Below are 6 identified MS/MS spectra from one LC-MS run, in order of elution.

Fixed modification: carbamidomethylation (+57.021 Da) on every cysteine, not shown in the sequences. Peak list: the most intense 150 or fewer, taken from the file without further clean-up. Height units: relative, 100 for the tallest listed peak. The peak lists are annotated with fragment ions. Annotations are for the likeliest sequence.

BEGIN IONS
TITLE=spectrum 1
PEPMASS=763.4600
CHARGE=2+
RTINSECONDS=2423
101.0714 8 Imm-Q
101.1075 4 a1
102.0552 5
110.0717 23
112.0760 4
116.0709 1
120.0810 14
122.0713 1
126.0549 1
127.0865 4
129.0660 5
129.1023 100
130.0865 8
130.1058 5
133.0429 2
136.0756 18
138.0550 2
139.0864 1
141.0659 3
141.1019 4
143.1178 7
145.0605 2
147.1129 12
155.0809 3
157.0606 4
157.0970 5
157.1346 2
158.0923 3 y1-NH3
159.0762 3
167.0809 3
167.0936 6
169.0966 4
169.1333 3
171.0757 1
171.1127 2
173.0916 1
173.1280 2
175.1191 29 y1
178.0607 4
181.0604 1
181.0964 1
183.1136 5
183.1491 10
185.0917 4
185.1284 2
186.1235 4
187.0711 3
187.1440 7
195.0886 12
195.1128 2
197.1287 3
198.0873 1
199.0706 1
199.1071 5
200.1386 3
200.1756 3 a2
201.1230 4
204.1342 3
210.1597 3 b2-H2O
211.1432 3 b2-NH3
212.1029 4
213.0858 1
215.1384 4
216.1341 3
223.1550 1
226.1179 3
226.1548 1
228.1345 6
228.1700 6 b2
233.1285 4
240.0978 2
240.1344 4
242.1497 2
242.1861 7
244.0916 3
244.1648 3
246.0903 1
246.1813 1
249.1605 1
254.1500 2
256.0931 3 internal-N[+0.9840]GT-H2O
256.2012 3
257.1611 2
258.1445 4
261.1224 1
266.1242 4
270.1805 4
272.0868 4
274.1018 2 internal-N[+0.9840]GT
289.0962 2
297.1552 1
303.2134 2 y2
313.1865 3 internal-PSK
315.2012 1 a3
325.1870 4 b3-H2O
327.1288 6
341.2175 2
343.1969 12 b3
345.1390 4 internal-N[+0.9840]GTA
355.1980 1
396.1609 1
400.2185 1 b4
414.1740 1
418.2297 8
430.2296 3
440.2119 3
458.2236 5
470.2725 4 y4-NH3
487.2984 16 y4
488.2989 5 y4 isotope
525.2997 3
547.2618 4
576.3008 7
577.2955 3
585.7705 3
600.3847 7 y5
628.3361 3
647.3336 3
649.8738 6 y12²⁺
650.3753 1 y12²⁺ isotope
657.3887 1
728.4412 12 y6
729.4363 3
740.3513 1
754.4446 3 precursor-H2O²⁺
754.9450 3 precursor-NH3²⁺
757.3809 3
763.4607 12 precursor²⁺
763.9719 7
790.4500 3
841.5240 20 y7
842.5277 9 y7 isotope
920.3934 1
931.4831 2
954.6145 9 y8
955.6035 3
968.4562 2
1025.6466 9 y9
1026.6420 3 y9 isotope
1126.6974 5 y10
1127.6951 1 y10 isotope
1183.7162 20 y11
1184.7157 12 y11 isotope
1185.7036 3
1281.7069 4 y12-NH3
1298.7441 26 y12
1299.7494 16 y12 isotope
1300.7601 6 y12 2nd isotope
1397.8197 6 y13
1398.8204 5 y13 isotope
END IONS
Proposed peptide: KVN[+0.9840]GTAIIQLPSKR (confident, 99%)
Theoretical neutral mass: 1524.8988 Da

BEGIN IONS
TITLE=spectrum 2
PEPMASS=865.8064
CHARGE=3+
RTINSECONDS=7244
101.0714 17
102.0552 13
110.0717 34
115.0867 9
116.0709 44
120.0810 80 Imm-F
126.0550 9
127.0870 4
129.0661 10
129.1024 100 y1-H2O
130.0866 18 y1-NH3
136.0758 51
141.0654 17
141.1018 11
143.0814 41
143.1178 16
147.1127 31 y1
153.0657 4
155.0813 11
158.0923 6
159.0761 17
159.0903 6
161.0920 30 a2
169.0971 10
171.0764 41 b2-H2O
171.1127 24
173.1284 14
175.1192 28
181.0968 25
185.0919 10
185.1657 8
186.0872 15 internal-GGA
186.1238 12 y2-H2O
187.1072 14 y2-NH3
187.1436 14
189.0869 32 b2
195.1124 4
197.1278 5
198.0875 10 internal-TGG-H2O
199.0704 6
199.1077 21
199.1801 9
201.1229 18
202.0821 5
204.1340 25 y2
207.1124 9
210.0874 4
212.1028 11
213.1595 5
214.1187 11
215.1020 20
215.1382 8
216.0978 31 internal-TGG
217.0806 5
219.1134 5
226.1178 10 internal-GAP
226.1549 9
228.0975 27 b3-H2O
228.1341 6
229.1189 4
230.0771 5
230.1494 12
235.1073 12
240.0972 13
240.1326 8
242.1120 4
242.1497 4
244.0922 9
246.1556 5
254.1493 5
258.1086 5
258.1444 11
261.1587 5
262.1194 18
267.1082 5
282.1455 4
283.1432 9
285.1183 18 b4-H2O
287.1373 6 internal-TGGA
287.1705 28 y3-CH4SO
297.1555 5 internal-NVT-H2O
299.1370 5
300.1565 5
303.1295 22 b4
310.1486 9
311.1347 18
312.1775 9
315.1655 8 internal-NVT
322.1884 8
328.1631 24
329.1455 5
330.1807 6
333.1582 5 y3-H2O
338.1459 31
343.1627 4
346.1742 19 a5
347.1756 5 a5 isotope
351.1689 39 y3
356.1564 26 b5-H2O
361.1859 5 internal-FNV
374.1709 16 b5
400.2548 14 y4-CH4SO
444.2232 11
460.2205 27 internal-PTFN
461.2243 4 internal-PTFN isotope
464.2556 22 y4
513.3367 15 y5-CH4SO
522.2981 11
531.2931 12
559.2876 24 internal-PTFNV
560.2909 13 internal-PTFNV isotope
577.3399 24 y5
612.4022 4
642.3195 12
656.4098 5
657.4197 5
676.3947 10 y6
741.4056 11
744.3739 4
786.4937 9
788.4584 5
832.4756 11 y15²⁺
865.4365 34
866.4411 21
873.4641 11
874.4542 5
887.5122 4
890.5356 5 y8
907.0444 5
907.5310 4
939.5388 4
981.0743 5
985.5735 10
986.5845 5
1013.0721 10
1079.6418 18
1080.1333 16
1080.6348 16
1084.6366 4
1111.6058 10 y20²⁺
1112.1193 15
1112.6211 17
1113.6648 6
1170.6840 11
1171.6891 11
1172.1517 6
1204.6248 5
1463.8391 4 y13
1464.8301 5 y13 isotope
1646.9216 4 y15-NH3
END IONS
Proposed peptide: STGGAPTFNVTVTKTDKTLVLLM[+15.9949]GK (probable, 90%)
Theoretical neutral mass: 2594.3989 Da

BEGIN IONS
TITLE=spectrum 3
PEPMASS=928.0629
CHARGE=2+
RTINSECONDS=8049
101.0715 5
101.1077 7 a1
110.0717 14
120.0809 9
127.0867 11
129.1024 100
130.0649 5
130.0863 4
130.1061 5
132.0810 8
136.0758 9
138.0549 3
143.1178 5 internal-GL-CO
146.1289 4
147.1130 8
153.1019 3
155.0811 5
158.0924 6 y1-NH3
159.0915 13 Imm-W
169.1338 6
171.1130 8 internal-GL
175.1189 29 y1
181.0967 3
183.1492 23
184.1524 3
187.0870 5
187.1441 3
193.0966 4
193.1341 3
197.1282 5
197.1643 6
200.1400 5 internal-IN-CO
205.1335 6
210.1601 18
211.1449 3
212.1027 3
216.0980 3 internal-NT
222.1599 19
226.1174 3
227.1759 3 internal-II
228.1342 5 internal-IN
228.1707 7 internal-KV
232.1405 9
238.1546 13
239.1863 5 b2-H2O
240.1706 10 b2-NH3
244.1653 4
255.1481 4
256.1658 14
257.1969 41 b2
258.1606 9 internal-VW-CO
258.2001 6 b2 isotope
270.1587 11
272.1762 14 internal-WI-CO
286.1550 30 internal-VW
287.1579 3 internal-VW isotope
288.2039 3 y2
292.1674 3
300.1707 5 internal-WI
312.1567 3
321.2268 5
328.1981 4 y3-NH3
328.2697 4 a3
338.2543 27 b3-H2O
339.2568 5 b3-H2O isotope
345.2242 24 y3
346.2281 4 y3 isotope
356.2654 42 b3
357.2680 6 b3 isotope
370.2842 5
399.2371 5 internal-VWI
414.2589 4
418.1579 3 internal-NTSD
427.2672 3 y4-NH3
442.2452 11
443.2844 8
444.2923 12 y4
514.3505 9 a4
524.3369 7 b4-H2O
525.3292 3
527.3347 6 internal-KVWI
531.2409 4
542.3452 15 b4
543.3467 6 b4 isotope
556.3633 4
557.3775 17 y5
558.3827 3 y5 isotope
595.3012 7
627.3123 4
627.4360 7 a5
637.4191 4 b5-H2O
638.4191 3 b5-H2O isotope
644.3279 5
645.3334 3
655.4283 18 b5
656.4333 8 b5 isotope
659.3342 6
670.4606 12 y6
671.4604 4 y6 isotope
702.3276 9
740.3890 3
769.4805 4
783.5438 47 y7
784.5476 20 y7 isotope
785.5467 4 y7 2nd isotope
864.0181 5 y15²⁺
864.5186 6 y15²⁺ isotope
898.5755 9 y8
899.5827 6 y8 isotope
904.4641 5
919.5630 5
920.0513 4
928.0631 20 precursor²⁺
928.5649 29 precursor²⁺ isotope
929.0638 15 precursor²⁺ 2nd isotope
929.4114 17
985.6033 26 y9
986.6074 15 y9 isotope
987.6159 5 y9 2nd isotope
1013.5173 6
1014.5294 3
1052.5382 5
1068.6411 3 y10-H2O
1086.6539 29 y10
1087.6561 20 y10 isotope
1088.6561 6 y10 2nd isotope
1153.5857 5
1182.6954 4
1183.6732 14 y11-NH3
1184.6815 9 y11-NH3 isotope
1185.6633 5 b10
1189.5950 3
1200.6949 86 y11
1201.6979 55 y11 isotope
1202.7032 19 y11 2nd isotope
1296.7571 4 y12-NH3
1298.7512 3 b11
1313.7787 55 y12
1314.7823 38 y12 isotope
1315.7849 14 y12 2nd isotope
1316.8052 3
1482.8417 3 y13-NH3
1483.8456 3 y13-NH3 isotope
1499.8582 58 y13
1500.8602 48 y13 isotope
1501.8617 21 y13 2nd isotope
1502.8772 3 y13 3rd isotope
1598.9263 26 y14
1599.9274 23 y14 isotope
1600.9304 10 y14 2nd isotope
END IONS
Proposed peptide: KKVWINTSDIILVGLR (confident, 99%)
Theoretical neutral mass: 1854.1091 Da

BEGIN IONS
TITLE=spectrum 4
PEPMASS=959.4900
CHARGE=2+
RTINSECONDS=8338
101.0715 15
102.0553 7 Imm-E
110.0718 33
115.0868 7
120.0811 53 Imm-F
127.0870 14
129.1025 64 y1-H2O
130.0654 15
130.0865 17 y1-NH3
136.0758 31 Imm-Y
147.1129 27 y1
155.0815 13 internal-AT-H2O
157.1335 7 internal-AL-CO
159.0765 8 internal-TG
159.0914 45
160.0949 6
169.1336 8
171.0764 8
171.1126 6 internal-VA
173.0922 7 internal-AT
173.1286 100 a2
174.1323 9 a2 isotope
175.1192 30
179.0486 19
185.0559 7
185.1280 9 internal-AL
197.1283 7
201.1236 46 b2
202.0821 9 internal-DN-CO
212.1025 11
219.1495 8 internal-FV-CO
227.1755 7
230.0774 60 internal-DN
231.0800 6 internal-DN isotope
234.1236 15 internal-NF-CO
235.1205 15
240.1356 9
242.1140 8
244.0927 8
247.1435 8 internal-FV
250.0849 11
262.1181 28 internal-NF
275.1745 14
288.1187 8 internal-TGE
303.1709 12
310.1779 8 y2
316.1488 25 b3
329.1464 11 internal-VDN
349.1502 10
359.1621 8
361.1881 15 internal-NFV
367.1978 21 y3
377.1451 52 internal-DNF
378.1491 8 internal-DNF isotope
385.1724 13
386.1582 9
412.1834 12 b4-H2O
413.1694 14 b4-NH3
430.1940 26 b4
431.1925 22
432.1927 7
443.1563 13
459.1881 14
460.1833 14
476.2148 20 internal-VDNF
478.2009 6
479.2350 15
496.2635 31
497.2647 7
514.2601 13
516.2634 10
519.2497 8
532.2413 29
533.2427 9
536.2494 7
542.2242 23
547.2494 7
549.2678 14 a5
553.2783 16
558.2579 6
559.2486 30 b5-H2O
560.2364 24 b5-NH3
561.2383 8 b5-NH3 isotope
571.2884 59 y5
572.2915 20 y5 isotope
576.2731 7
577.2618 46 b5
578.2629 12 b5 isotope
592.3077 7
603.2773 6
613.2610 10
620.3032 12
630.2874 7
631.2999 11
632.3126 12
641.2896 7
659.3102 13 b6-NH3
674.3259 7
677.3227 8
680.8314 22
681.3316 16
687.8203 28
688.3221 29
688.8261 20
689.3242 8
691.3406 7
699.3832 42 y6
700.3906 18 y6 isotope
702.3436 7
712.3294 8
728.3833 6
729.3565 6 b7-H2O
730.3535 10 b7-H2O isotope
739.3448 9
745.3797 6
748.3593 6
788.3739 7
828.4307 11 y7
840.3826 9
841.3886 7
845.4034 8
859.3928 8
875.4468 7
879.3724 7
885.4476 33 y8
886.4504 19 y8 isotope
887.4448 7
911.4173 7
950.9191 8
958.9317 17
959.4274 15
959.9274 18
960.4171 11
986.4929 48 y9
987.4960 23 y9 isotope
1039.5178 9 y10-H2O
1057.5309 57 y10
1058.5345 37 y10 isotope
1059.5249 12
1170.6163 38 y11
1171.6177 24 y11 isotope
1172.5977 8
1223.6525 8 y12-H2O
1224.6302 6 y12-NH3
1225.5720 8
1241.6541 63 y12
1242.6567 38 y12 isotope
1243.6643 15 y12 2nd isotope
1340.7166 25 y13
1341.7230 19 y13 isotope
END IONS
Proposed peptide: TVDNFVALATGEKGFGYK as its M+1 isotope (probable, 90%)
Theoretical neutral mass: 1915.9680 Da

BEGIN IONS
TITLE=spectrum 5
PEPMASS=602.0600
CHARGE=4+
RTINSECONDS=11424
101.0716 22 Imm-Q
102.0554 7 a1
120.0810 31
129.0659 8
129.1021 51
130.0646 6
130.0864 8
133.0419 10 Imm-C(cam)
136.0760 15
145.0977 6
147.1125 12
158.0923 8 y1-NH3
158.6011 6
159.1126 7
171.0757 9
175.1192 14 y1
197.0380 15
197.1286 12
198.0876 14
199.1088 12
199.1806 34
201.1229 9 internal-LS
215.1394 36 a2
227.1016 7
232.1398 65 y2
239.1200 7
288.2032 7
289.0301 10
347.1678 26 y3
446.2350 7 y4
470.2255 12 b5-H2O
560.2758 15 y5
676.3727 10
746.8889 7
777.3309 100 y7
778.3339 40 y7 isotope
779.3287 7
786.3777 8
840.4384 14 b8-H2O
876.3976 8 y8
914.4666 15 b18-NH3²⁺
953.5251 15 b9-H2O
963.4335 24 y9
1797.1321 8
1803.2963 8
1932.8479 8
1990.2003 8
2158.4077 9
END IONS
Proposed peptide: ELSGTIKEILGTAQSVGCNVDGR as its M+1 isotope (probable, 90%)
Theoretical neutral mass: 2403.2064 Da

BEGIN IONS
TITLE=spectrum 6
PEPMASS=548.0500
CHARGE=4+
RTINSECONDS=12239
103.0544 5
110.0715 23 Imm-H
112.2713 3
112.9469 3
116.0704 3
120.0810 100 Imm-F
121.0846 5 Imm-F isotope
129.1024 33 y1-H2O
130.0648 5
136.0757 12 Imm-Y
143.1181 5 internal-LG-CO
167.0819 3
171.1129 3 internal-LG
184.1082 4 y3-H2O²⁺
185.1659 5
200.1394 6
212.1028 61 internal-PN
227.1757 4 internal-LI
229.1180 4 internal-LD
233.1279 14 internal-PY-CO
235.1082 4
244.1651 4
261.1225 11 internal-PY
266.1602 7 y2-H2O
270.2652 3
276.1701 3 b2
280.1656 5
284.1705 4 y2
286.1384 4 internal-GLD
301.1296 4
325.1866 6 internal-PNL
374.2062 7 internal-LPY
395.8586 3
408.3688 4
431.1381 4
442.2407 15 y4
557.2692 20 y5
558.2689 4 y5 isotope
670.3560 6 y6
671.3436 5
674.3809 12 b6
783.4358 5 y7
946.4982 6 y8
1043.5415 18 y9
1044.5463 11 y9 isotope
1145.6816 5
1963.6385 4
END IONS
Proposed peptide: FKLGLDFPNLPYLIDGTHK as its M+1 isotope (probable, 85%) or FKLGLDFPN[+0.9840]LPYLIDGTHK (unlikely, 5%)
A deamidated peptide is hard to tell from a heavier isotope of the unmodified one.
Theoretical neutral mass: 2187.1728 Da

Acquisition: The sample material stems from Homo sapiens. Cultured ZR-75-1 cells fractionated into cytoplasmic fraction, proteins digested with trypsin, label-free LC-MS/MS on a Q Exactive; duplicate injections per sample. The sample: strain: ZR-75-1; material: cultured breast cancer cells; health: breast carcinoma cell line; method: label-free LC-MS/MS, Q Exactive. Digested with trypsin. Fragmentation technique: HCD.